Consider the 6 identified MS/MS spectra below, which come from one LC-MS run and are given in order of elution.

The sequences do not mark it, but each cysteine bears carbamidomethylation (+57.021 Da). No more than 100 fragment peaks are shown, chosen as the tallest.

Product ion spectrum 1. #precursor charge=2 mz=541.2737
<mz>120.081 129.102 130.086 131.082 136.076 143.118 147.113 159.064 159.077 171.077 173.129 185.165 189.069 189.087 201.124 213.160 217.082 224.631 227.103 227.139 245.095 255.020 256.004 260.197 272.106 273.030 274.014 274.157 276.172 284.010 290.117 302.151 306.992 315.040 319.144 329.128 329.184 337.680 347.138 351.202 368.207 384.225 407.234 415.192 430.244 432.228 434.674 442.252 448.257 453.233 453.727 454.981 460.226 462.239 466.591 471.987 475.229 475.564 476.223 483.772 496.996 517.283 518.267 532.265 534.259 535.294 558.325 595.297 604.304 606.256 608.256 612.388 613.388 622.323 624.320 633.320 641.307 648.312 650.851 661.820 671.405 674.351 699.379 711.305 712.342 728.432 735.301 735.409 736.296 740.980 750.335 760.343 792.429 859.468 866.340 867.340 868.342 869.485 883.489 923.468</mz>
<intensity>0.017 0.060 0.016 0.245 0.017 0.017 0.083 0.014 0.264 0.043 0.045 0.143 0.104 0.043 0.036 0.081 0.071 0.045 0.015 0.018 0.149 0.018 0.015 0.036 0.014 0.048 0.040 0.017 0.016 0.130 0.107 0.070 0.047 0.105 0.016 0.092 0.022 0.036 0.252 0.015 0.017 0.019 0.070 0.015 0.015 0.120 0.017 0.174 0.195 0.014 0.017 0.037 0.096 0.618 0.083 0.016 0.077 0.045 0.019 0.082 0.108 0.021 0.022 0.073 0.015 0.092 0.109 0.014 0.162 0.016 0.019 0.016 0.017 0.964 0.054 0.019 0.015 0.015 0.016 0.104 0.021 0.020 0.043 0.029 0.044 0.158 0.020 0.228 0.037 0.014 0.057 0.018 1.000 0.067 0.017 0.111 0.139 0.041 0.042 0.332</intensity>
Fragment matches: y7 = 792.429; y5 = 622.323; y8 2+ = 462.239; y8 = 923.468; b2 = 159.077; b4 = 347.138; a2 = 131.082; y6 = 735.409; y7-CH4SO = 728.432; a5 = 432.228; y5-CH4SO = 558.325; b3 = 290.117; int. MG = 189.069; b5 = 460.226; b4-H2O = 329.128; y4 = 535.294; y1 = 147.113; parent-H2O 2+ = 532.265; y3 = 407.234; int. MGI = 302.151; y8-CH4SO = 859.468; y1-H2O = 129.102; int. IS-CO = 173.129; int. IS = 201.124; y2 = 260.197; y4-NH3 = 518.267; int. ISQ = 329.184; y4-H2O = 517.283; y6-CH4SO = 671.405; y6 2+ = 368.207; y8-NH3 2+ = 453.727; y1-NH3 = 130.086; a4 = 319.144; b3-H2O = 272.106; y8-H2O 2+ = 453.233
Ranked matches:
  SAMGISQM(ox)LK, firm
Matched intensity: 63% | Species: Homo sapiens | Observed mass: 1080.533 Da

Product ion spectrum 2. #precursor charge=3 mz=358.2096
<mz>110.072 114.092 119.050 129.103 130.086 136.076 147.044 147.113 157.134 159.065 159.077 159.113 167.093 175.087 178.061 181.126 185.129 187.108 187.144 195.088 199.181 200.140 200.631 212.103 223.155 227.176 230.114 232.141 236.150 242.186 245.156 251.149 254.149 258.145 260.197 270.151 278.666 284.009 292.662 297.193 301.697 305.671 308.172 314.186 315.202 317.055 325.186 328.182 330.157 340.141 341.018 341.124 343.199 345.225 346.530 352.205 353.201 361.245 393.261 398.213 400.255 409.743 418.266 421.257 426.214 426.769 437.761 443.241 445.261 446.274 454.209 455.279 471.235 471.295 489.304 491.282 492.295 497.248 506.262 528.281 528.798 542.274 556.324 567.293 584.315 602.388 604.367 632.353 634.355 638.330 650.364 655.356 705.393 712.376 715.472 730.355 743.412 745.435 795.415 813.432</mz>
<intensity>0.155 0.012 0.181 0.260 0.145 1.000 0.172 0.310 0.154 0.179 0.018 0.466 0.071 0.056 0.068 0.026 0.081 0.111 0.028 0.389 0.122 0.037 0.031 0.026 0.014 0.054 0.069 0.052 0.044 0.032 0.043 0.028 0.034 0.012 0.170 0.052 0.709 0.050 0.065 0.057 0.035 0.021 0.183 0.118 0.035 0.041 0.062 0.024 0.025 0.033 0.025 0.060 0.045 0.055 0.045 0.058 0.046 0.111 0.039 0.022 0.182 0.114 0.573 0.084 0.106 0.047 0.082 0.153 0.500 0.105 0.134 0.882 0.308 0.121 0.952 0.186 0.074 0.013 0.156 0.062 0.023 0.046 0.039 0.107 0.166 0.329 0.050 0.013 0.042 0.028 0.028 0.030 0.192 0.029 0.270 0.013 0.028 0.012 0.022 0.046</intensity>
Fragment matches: imm(Y) = 136.076; y5 = 489.304; y9 2+ = 455.279; y4 = 418.266; int. GH = 195.088; y6 = 602.388; y1 = 147.113; b4 = 471.235; y7 = 715.472; y1-H2O = 129.103; int. GHI = 308.172; y4-H2O = 400.255; y2 = 260.197; b5 = 584.315; imm(H) = 110.072; int. LA-CO = 157.134; a4 = 443.241; y1-NH3 = 130.086; int. IL-CO = 199.181; y5-H2O = 471.295; y3 = 361.245; y9-H2O 2+ = 446.274; int. GHIL = 421.257; int. LA = 185.129; int. GH-CO = 167.093; int. AGT = 230.114; b5 2+ = 292.662; parent-H2O 3+ = 352.205; int. IL = 227.176; y8 2+ = 426.769; b8 = 813.432; int. LAGT = 343.199; y5-H2O 2+ = 236.150; y5 2+ = 245.156; a5 = 556.324; y6 2+ = 301.697; b3-H2O = 340.141; y2-H2O = 242.186; y4-H2O 2+ = 200.631; b6 = 655.356; b7 = 712.376; int. HI = 251.149; int. AGT-H2O = 212.103; y3 2+ = 181.126; a3 = 330.157; b6 2+ = 328.182; b8-H2O 2+ = 398.213; b8-H2O = 795.415; int. GT = 159.077; int. HI-CO = 223.155
Ranked matches:
  YGHILAGTIK, firm
Matched intensity: 63% | Species: Homo sapiens | Observed mass: 1071.607 Da

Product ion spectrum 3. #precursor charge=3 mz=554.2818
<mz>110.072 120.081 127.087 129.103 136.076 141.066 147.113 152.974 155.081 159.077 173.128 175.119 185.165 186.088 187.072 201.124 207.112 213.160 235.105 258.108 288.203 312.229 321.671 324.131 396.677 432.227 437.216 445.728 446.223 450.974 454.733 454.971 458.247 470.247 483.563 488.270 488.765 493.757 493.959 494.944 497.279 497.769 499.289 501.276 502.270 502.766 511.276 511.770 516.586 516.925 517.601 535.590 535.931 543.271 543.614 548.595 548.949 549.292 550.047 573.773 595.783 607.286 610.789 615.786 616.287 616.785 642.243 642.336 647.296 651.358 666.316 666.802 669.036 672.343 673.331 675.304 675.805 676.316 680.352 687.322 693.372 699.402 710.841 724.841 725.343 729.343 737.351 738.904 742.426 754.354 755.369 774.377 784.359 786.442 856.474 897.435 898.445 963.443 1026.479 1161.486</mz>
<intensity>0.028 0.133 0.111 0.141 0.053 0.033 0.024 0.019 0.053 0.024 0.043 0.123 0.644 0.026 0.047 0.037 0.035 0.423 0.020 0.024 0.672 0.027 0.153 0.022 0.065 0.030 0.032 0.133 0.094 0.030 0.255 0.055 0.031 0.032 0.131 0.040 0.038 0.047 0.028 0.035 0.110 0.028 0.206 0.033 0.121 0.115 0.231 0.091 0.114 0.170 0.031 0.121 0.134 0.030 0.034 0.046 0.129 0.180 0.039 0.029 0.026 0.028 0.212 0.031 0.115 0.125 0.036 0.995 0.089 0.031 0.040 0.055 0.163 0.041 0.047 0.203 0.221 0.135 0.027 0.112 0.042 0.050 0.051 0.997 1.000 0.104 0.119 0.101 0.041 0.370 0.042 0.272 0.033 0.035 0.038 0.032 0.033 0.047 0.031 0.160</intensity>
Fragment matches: y12 2+ isotope = 725.343; y12 2+ = 724.841; y2 = 288.203; a2 = 185.165; b2 = 213.160; y13 2+ = 774.377; y11 2+ isotope = 675.805; y10 2+ = 610.789; y11 2+ = 675.304; y13 3+ isotope = 516.925; y12 3+ = 483.563; y1 = 175.119; y13 3+ = 516.586; b12 2+ = 687.322; y5 = 647.296; y11-NH3 2+ = 666.802; y6 = 784.359; y7 isotope = 898.445; y7 = 897.435; int. GHEL = 437.216; y8 = 1026.479; imm(H) = 110.072; b3 = 312.229; int. EGH = 324.131
Ranked matches:
  IVVEGHELHDEDIR, firm
Matched intensity: 46% | Species: Homo sapiens | Observed mass: 1659.824 Da

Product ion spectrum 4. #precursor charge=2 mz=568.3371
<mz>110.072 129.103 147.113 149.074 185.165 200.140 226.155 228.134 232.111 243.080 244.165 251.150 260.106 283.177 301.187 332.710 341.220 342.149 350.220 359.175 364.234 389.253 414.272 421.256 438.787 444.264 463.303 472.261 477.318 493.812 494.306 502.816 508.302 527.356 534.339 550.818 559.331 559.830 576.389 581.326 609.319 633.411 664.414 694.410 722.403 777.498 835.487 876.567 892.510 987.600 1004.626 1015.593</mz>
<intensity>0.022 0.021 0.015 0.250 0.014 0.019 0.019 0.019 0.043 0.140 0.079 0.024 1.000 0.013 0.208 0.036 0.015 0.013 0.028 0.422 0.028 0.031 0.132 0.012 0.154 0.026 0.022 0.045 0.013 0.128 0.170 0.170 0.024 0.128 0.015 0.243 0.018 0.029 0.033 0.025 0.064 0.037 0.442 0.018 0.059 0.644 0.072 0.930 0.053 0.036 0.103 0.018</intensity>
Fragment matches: b2 = 260.106; y8 = 876.567; y7 = 777.498; y6 = 664.414; b3 = 359.175; y3 = 301.187; y9-NH3 2+ = 494.306; y9 2+ = 502.816; y8 2+ = 438.787; b2-NH3 = 243.080; y4 = 414.272; y5 = 527.356; y9 = 1004.626; y2 = 244.165; b7 = 835.487; b5 = 609.319; b6 = 722.403; b8 = 892.510; b4 = 472.261; a2 = 232.111; y9-NH3 = 987.600; y6 2+ = 332.710; y7 2+ = 389.253; int. VLH = 350.220; int. LHL = 364.234; a4 = 444.264; a5 = 581.326; int. LH = 251.150; int. VLHL = 463.303; imm(H) = 110.072; y1-H2O = 129.103; int. QV-CO = 200.140; y2-H2O = 226.155; int. QV = 228.134; parent-H2O 2+ = 559.331; a6 = 694.410; int. QVL = 341.220; y1 = 147.113; int. LHLL = 477.318; y3-H2O = 283.177; b3-NH3 = 342.149; int. HLLG = 421.256
Ranked matches:
  MQVLHLLGPK, firm
Matched intensity: 88% | Species: Homo sapiens | Observed mass: 1134.660 Da

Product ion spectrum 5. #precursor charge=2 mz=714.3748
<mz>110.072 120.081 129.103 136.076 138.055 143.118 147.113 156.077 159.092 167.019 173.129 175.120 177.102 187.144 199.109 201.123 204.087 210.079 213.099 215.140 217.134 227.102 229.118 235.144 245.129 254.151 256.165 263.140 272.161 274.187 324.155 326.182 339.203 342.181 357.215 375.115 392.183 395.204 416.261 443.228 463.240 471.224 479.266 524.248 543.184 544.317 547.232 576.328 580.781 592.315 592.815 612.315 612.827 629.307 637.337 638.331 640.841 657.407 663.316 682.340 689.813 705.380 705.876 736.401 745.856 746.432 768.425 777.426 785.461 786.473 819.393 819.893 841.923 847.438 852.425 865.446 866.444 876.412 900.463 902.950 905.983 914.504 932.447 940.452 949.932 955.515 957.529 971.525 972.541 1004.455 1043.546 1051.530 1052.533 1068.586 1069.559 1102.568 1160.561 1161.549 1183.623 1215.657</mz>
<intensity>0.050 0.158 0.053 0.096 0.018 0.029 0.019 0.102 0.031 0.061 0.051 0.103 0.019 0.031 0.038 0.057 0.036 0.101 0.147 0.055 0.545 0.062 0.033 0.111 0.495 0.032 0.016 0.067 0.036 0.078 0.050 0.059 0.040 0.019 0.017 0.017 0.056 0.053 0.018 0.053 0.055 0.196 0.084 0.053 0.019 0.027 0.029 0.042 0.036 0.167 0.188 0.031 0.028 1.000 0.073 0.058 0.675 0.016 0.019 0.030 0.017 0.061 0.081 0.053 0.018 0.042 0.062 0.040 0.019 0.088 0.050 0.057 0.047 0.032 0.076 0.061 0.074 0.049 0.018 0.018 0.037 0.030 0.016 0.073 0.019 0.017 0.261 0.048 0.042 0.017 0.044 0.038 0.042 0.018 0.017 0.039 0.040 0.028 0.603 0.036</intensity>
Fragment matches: y12 2+ = 640.841; y11 = 1183.623; a2 = 217.134; b2 = 245.129; y9 = 957.529; b4 = 471.224; y11 2+ isotope = 592.815; y11 2+ = 592.315; imm(F) = 120.081; y2 = 213.099; y1 = 156.077; y9 2+ = 479.266; b8 = 852.425; int. PE = 227.102; y3 = 326.182; y4 = 463.240; a4 = 443.228; int. PPE = 324.155; imm(H) = 110.072; y7 = 746.432; y5 = 576.328; b10 = 1102.568; int. PE-CO = 199.109; b11 = 1215.657; b3 = 342.181
Ranked matches:
  FPPEPNGILHIGH, firm
Matched intensity: 51% | Species: Homo sapiens | Observed mass: 1426.735 Da

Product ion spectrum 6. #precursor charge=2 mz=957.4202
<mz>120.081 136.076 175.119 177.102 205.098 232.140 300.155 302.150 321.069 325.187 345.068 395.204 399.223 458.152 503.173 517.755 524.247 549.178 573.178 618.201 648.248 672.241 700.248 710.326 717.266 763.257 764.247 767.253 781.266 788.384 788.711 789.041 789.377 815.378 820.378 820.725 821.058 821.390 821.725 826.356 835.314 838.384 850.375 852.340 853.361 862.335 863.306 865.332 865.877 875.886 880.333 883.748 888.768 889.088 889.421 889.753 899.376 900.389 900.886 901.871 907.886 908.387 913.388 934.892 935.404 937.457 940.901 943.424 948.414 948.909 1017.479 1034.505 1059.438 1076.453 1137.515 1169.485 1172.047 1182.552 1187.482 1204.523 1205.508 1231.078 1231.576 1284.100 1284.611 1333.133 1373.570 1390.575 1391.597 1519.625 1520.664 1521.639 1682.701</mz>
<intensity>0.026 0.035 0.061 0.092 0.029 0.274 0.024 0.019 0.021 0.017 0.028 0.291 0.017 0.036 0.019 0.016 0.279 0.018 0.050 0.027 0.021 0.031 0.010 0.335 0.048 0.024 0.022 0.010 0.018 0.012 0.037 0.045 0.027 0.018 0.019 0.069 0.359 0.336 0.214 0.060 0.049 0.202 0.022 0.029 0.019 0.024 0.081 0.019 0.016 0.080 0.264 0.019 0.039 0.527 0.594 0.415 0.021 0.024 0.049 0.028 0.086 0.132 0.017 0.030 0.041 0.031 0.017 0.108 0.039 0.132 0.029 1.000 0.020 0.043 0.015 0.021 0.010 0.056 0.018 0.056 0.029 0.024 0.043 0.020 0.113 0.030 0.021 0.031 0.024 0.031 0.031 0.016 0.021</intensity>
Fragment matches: y8 = 1034.505; y5 = 710.326; y3 = 395.204; y4 = 524.247; y2 = 232.140; y6 = 838.384; parent-NH3 2+ = 948.909; y1 = 175.119; b10 = 1204.523; parent-H2O 2+ = 948.414; imm(Y) = 136.076; y7 = 937.457; y8-NH3 = 1017.479; b7-H2O = 862.335; int. ALD = 300.155; b13 = 1682.701; b9-NH3 = 1059.438; y6-H2O = 820.378; int. ALDV = 399.223; int. PVQ = 325.187; y8 2+ = 517.755
Ranked matches:
  (carb)-N(deam)ALDVYCPVQWEYGR, good
Matched intensity: 37% | Species: Homo sapiens | Observed mass: 1912.826 Da

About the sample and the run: The sample under study is from Homo sapiens. Fragmentation: HCD.